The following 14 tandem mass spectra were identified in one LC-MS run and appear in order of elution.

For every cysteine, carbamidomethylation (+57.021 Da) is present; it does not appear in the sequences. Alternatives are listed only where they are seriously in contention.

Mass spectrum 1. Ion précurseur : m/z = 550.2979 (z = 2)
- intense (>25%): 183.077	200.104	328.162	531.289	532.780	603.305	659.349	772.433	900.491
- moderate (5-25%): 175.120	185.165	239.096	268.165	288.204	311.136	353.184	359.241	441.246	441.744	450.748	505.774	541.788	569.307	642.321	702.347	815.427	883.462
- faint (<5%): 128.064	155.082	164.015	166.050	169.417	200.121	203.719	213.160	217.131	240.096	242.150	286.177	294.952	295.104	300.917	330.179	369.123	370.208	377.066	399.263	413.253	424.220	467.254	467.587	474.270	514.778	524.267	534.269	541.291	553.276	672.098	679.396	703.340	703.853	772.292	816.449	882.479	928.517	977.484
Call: AQQLQGDALR
Estimated probability: 0.99
Next best: none
Calculated mass: 1098.5782 Da
Mass error: +2.8 ppm
Precursor neutral mass: 1098.581 Da
Peak assignments:
175.120 → y1
288.204 → y2
359.241 → y3
474.270 → y4
531.289 → y5
659.349 → y6
330.179 → y6++
772.433 → y7
900.491 → y8
450.748 → y8++
514.778 → y9++
200.104 → b2
328.162 → b3
441.246 → b4
569.307 → b5
642.321 → y6-NH3
882.479 → y8-H2O
883.462 → y8-NH3
441.744 → y8-H2O++
505.774 → y9-H2O++
183.077 → b2-NH3
311.136 → b3-NH3
424.220 → b4-NH3
413.253 → a4
541.291 → p-H2O++
541.788 → p-NH3++
242.150 → internal QL
370.208 → internal QQL

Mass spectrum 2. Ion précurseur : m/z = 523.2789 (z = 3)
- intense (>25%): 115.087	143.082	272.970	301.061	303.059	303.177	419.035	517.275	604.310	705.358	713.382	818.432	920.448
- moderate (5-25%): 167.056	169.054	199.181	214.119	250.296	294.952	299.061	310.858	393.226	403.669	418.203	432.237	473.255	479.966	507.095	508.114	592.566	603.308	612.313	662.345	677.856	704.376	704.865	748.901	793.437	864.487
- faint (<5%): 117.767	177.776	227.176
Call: AAALAHISGATSVDQR
Estimated probability: 0.99
Next best: none
Calculated mass: 1566.8114 Da
Mass error: +2.2 ppm
Precursor neutral mass: 1566.815 Da
Peak assignments:
303.177 → y2
418.203 → y3
517.275 → y4
604.310 → y5
705.358 → y6
920.448 → y9
677.856 → y13++
713.382 → y14++
748.901 → y15++
143.082 → b2
214.119 → b3
432.237 → b10++
612.313 → y12-H2O++
704.376 → y14-H2O++
704.865 → y14-NH3++
115.087 → a2
393.226 → internal ALAH

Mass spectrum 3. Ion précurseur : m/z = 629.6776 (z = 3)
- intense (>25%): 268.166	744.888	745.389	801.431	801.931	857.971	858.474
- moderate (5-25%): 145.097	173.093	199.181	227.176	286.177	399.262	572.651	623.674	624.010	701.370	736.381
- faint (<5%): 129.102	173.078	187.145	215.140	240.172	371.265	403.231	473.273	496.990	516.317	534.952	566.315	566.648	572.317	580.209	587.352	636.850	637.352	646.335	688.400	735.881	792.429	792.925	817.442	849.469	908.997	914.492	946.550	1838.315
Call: ATIISEQQAKSLLKNEN
Estimated probability: 0.90
Next best: none
Calculated mass: 1886.0109 Da
Mass error: +0.0 ppm
Precursor neutral mass: 1886.011 Da
Peak assignments:
817.442 → y7
473.273 → y8++
636.850 → y11++
701.370 → y12++
744.888 → y13++
801.431 → y14++
857.971 → y15++
572.317 → y15+++
173.093 → b2
286.177 → b3
399.262 → b4
735.881 → y13-H2O++
736.381 → y13-NH3++
792.429 → y14-H2O++
268.166 → b3-H2O
145.097 → a2
371.265 → a4
623.674 → p-H2O+++
187.145 → internal TI-CO
199.181 → internal II-CO
215.140 → internal TI
227.176 → internal II
572.651 → y15+++ 13C
624.010 → p-H2O+++ 13C
637.352 → y11++ 13C
745.389 → y13++ 13C
801.931 → y14++ 13C
858.474 → y15++ 13C

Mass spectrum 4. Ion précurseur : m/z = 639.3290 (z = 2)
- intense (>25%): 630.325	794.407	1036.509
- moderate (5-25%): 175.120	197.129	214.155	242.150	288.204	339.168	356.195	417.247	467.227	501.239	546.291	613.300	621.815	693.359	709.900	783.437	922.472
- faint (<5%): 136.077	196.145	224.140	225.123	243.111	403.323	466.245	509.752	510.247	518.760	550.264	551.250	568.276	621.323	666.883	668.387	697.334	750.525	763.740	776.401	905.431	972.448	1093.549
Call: QINQTFEELR
Estimated probability: 0.99
Next best: none
Calculated mass: 1276.6412 Da
Mass error: +1.8 ppm
Precursor neutral mass: 1276.643 Da
Peak assignments:
175.120 → y1
288.204 → y2
417.247 → y3
546.291 → y4
693.359 → y5
794.407 → y6
922.472 → y7
1036.509 → y8
518.760 → y8++
242.150 → b2
356.195 → b3
776.401 → y6-H2O
509.752 → y8-H2O++
510.247 → y8-NH3++
224.140 → b2-H2O
225.123 → b2-NH3
339.168 → b3-NH3
466.245 → b4-H2O
467.227 → b4-NH3
568.276 → b5-NH3
972.448 → b8-H2O
214.155 → a2
630.325 → p-H2O++
243.111 → internal NQ

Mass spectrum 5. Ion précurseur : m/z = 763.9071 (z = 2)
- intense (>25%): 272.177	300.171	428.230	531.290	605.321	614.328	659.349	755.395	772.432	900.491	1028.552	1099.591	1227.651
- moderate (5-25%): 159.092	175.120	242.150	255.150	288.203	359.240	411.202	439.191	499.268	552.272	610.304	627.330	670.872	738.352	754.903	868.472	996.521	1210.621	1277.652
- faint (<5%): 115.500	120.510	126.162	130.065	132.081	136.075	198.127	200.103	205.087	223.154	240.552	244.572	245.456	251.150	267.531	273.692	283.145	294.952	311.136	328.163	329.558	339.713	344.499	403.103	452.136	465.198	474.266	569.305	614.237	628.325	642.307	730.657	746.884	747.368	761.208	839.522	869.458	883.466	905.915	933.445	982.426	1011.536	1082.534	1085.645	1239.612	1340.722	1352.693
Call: WIQAQQLQGDALR
Estimated probability: 0.99
Next best: none
Calculated mass: 1525.8001 Da
Mass error: -0.3 ppm
Precursor neutral mass: 1525.800 Da
Peak assignments:
175.120 → y1
288.203 → y2
359.240 → y3
474.266 → y4
531.290 → y5
659.349 → y6
772.432 → y7
900.491 → y8
1028.552 → y9
1099.591 → y10
1227.651 → y11
614.328 → y11++
1340.722 → y12
670.872 → y12++
300.171 → b2
428.230 → b3
499.268 → b4
627.330 → b5
755.395 → b6
868.472 → b7
996.521 → b8
1239.612 → b11
1352.693 → b12
883.466 → y8-NH3
1011.536 → y9-NH3
1210.621 → y11-NH3
605.321 → y11-H2O++
411.202 → b3-NH3
610.304 → b5-NH3
738.352 → b6-NH3
272.177 → a2
754.903 → p-H2O++
200.103 → internal QA
242.150 → internal IQ
328.163 → internal QAQ
159.092 → immonium W

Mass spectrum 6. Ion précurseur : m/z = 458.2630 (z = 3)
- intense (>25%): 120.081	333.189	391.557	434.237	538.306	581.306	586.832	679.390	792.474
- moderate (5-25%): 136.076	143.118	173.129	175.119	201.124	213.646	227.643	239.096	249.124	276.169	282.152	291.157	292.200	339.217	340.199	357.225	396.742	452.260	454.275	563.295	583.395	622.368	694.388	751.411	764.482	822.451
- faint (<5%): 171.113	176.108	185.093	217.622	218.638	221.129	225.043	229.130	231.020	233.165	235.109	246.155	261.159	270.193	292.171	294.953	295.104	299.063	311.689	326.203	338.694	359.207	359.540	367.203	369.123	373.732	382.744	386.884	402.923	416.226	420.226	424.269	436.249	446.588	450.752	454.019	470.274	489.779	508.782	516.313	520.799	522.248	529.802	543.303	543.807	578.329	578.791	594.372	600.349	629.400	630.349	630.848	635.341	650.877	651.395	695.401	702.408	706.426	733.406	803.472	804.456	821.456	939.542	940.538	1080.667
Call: RLSPPAGLFTSAR
Estimated probability: 0.99
Next best: none
Calculated mass: 1371.7623 Da
Mass error: +3.6 ppm
Precursor neutral mass: 1371.767 Da
Peak assignments:
175.119 → y1
246.155 → y2
333.189 → y3
434.237 → y4
217.622 → y4++
581.306 → y5
291.157 → y5++
694.388 → y6
751.411 → y7
822.451 → y8
508.782 → y10++
270.193 → b2
357.225 → b3
454.275 → b4
227.643 → b4++
276.169 → b5++
622.368 → b6
311.689 → b6++
679.390 → b7
340.199 → b7++
792.474 → b8
396.742 → b8++
939.542 → b9
470.274 → b9++
520.799 → b10++
229.130 → y2-NH3
416.226 → y4-H2O
563.295 → y5-H2O
282.152 → y5-H2O++
338.694 → y6-H2O++
733.406 → y7-H2O
367.203 → y7-H2O++
339.217 → b3-H2O
218.638 → b4-H2O++
594.372 → a6
651.395 → a7
764.482 → a8
452.260 → p-H2O+++
143.118 → internal GL-CO
171.113 → internal GL
173.129 → internal LS-CO
185.093 → internal SP
201.124 → internal LS
221.129 → internal FT-CO
233.165 → internal LF-CO
249.124 → internal FT
261.159 → internal LF
120.081 → immonium F

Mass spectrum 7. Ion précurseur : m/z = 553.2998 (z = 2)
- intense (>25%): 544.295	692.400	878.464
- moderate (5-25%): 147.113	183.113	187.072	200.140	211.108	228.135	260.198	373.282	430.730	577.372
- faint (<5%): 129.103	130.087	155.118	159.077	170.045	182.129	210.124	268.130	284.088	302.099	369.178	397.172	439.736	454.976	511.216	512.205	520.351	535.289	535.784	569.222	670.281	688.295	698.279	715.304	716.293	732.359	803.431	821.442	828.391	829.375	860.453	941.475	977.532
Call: QVGEDGFLLK
Estimated probability: 0.99
Next best: none
Calculated mass: 1104.5815 Da
Mass error: +3.2 ppm
Precursor neutral mass: 1104.585 Da
Peak assignments:
147.113 → y1
260.198 → y2
373.282 → y3
520.351 → y4
577.372 → y5
692.400 → y6
821.442 → y7
878.464 → y8
439.736 → y8++
977.532 → y9
228.135 → b2
129.103 → y1-H2O
130.087 → y1-NH3
803.431 → y7-H2O
860.453 → y8-H2O
430.730 → y8-H2O++
210.124 → b2-H2O
211.108 → b2-NH3
268.130 → b3-NH3
397.172 → b4-NH3
511.216 → b5-H2O
512.205 → b5-NH3
569.222 → b6-NH3
715.304 → b7-H2O
716.293 → b7-NH3
828.391 → b8-H2O
829.375 → b8-NH3
941.475 → b9-H2O
200.140 → a2
544.295 → p-H2O++
159.077 → internal GE-CO
187.072 → internal GE
284.088 → internal GED-H2O
302.099 → internal GED

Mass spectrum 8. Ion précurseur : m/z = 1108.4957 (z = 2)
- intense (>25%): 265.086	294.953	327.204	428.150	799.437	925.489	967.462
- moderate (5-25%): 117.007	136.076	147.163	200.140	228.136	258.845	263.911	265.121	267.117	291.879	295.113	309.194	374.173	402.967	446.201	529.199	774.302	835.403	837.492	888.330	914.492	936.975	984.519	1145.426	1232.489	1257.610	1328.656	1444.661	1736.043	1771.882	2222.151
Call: QVVPEFVNASADAGGSSATYMD
Estimated probability: 0.99
Next best: none
Calculated mass: 2214.9739 Da
Mass error: +1.3 ppm
Precursor neutral mass: 2214.977 Da
Peak assignments:
265.086 → y2
428.150 → y3
529.199 → y4
774.302 → y7
1232.489 → y13
228.136 → b2
327.204 → b3
799.437 → b7
984.519 → b9
1257.610 → b12
1328.656 → b13
309.194 → b3-H2O
200.140 → a2
265.121 → internal TY
267.117 → internal YM-CO
295.113 → internal YM
374.173 → internal PEF
136.076 → immonium Y

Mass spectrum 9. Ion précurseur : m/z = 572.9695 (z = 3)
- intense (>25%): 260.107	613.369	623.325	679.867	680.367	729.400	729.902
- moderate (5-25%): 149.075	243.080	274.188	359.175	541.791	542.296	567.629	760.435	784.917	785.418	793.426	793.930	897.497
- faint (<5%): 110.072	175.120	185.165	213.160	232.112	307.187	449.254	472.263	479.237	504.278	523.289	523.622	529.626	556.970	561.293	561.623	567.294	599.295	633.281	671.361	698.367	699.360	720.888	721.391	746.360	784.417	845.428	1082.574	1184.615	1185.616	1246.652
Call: MQVLYGQHFPIEVR
Estimated probability: 0.99
Next best: none
Calculated mass: 1715.8817 Da
Mass error: +2.9 ppm
Precursor neutral mass: 1715.887 Da
Peak assignments:
175.120 → y1
274.188 → y2
613.369 → y5
307.187 → y5++
760.435 → y6
897.497 → y7
449.254 → y7++
1082.574 → y9
541.791 → y9++
623.325 → y10++
679.867 → y11++
729.400 → y12++
793.426 → y13++
260.107 → b2
359.175 → b3
472.263 → b4
479.237 → b8++
504.278 → y8-H2O++
720.888 → y12-NH3++
784.417 → y13-H2O++
784.917 → y13-NH3++
243.080 → b2-NH3
232.112 → a2
567.294 → p-NH3+++
185.165 → internal VL-CO
213.160 → internal VL
110.072 → immonium H
542.296 → y9++ 13C
680.367 → y11++ 13C
729.902 → y12++ 13C
785.418 → y13-NH3++ 13C
793.930 → y13++ 13C

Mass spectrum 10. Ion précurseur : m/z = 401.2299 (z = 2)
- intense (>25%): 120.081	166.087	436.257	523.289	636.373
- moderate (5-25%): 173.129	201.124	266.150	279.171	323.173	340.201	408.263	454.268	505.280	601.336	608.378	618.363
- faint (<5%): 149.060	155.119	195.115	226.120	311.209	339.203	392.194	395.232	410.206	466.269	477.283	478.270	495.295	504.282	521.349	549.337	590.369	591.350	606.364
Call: LSPPAGLF
Estimated probability: 0.99
Next best: none
Calculated mass: 800.4432 Da
Mass error: +2.5 ppm
Precursor neutral mass: 800.445 Da
Peak assignments:
166.087 → y1
279.171 → y2
504.282 → y5
601.336 → y6
201.124 → b2
395.232 → b4
466.269 → b5
523.289 → b6
636.373 → b7
505.280 → b6-H2O
618.363 → b7-H2O
173.129 → a2
495.295 → a6
608.378 → a7
195.115 → internal PP
226.120 → internal PAG
266.150 → internal PPA
323.173 → internal PPAG
339.203 → internal PAGL
436.257 → internal PPAGL
120.081 → immonium F

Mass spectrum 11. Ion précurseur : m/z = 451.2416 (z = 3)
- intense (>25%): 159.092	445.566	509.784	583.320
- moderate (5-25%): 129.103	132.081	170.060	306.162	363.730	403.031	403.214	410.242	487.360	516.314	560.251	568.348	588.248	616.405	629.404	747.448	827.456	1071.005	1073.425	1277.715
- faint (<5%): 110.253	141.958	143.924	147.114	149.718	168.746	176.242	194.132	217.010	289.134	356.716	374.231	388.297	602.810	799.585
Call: WFDGVMEVLKK
Estimated probability: 0.99
Next best: none
Calculated mass: 1350.7006 Da
Mass error: +1.8 ppm
Precursor neutral mass: 1350.703 Da
Peak assignments:
147.114 → y1
388.297 → y3
487.360 → y4
616.405 → y5
747.448 → y6
374.231 → y6++
509.784 → y9++
583.320 → y10++
129.103 → y1-H2O
306.162 → a2
445.566 → p-NH3+++
159.092 → immonium W

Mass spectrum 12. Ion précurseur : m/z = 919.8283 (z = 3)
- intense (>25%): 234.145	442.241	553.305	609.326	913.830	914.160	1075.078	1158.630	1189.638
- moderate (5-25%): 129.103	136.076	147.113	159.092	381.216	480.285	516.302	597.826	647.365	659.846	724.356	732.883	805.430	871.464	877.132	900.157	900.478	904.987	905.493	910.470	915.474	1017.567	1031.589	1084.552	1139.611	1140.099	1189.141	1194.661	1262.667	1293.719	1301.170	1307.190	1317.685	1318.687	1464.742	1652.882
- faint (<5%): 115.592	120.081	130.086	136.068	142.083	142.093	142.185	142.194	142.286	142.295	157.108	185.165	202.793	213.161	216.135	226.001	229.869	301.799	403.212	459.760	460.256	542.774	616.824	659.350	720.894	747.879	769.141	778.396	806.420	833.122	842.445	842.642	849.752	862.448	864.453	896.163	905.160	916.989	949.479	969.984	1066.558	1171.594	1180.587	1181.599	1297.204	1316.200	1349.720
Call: RLGDLSYLIYVFPDRPKDEVFSK
Estimated probability: 0.99
Next best: none
Calculated mass: 2756.4538 Da
Mass error: +3.4 ppm
Precursor neutral mass: 2756.463 Da
Peak assignments:
147.113 → y1
234.145 → y2
381.216 → y3
480.285 → y4
609.326 → y5
724.356 → y6
553.305 → y9++
1317.685 → y11
659.350 → y11++
1464.742 → y12
732.883 → y12++
1158.630 → y19++
1301.170 → y22++
442.241 → b4
805.430 → b7
403.212 → b7++
459.760 → b8++
1031.589 → b9
516.302 → b9++
1194.661 → b10
597.826 → b10++
1293.719 → b11
647.365 → b11++
720.894 → b12++
1652.882 → b14
904.987 → b15++
1017.567 → b17++
1075.078 → b18++
1139.611 → b19++
1189.141 → b20++
1262.667 → b21++
129.103 → y1-H2O
130.086 → y1-NH3
216.135 → y2-H2O
900.478 → b8-H2O
1066.558 → b18-NH3++
913.830 → p-H2O+++
914.160 → p-NH3+++
120.081 → immonium F
136.076 → immonium Y
905.493 → b15++ 13C
1318.687 → y11 13C

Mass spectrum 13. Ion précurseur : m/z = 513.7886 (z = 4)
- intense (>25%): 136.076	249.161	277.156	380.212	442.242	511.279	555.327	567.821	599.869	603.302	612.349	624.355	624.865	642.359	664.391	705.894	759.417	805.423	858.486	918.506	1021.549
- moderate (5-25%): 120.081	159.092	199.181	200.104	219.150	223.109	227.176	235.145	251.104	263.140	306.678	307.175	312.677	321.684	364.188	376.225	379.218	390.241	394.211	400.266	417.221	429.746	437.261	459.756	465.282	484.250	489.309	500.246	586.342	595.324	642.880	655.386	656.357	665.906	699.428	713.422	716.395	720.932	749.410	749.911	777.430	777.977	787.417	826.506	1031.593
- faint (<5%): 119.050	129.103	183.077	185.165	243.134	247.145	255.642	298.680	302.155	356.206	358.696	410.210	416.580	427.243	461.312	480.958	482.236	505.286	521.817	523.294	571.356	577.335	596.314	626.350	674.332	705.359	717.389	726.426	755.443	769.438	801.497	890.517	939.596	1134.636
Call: RLGDLSYLIYVFPDRPK
Estimated probability: 0.99
Next best: none
Calculated mass: 2051.1204 Da
Mass error: +2.4 ppm
Precursor neutral mass: 2051.125 Da
Peak assignments:
400.266 → y3
612.349 → y5
306.678 → y5++
759.417 → y6
380.212 → y6++
858.486 → y7
429.746 → y7++
1021.549 → y8
511.279 → y8++
1134.636 → y9
567.821 → y9++
416.580 → y10+++
705.894 → y11++
749.410 → y12++
442.242 → b4
555.327 → b5
642.359 → b6
321.684 → b6++
805.423 → b7
918.506 → b8
459.756 → b8++
1031.593 → b9
129.103 → y1-H2O
595.324 → y5-NH3
312.677 → b6-H2O++
787.417 → b7-H2O
394.211 → b7-H2O++
777.430 → a7
890.517 → a8
199.181 → internal LI-CO
219.150 → internal VF-CO
223.109 → internal SY-CO
227.176 → internal LI
235.145 → internal YV-CO
247.145 → internal VF
249.161 → internal YL-CO
251.104 → internal SY
263.140 → internal YV
277.156 → internal YL
364.188 → internal LSY
376.225 → internal IYV
390.241 → internal YLI
410.210 → internal YVF
489.309 → internal LIYV
523.294 → internal IYVF
120.081 → immonium F
136.076 → immonium Y
749.911 → y12++ 13C

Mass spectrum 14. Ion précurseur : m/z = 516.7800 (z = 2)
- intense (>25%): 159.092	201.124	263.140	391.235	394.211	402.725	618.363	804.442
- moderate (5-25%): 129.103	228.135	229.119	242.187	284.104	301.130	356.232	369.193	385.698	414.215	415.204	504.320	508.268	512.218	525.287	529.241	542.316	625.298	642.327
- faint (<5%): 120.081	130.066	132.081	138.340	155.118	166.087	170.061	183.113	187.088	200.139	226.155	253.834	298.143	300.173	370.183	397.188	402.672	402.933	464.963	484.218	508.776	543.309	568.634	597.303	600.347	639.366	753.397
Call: N(+0.98)LWNLKPF
Estimated probability: 0.99
Next best: none
Calculated mass: 1031.5440 Da
Mass error: +1.4 ppm
Precursor neutral mass: 1031.545 Da
Peak assignments:
166.087 → y1
263.140 → y2
391.235 → y3
504.320 → y4
618.363 → y5
804.442 → y6
402.725 → y6++
229.119 → b2
529.241 → b4
642.327 → b5
394.211 → y6-NH3++
397.188 → b3-H2O
512.218 → b4-NH3
625.298 → b5-NH3
753.397 → b6-NH3
201.124 → a2
508.268 → p-NH3++
200.139 → internal NL-CO
226.155 → internal KP
228.135 → internal NL
242.187 → internal LK
300.173 → internal LW
301.130 → internal WN
356.232 → internal NLK
414.215 → internal LWN
120.081 → immonium F
159.092 → immonium W

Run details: The sample was obtained from Homo sapiens. Which fragmentation method? HCD.